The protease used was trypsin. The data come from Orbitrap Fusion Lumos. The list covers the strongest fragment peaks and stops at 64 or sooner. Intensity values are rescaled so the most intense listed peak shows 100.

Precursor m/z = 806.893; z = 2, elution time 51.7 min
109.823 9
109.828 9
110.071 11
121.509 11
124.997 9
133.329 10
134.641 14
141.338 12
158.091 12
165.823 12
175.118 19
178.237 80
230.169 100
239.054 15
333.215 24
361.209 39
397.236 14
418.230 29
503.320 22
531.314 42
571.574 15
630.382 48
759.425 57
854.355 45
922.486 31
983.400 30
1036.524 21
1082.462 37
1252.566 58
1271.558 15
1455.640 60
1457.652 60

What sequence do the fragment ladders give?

Precursor m/z 806.893 at 2+ works out to 1611.771 Da neutral mass.

y-ion series, C-terminus onward, starting at 19.018 (water plus a proton):
y1 175.118: +156.100 = R
y? 854.355: +679.237 = an unread stretch
y? 983.400: +129.045 = E
y? 1082.462: +99.062 = V
y? 1252.566: +170.104 = a gap that may be A + V, or G + L/I (this step gives no order)
Interval from the last y ion to the full peptide (MH+): 360.21 = M with the terminal +229.16

b series, N-terminal residue first, counted from a proton (1.007):
b1 361.209: +360.202 = M with the terminal +229.16
b2 418.230: +57.021 = G
b3 531.314: +113.084 = L/I
b4 630.382: +99.068 = V
b5 759.425: +129.043 = E
b6 922.486: +163.061 = Y
b7 1036.524: +114.038 = N

From b 1036.524, y 175.118 and the neutral mass: 402.14 = an unread stretch

So far the sequence reads [TMT6plex]-MGLVEYN[402.14 Da]R, with masses in place of the unread parts. L is written for L/I.

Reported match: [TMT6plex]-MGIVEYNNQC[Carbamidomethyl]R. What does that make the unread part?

- NQC[Carbamidomethyl]: calculated 402.132, observed 402.14
The peptide's calculated mass is 1611.770 Da.

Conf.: secure
Peaks accounted for: 158.091 y1-NH3; 175.118 y1; 230.169 tag ion; 333.215 a1; 361.209 b1; 418.230 b2; 503.320 a3; 531.314 b3; 630.382 b4; 759.425 b5; 854.355 y6; 922.486 b6; 983.400 y7; 1036.524 b7; 1082.462 y8; 1252.566 y10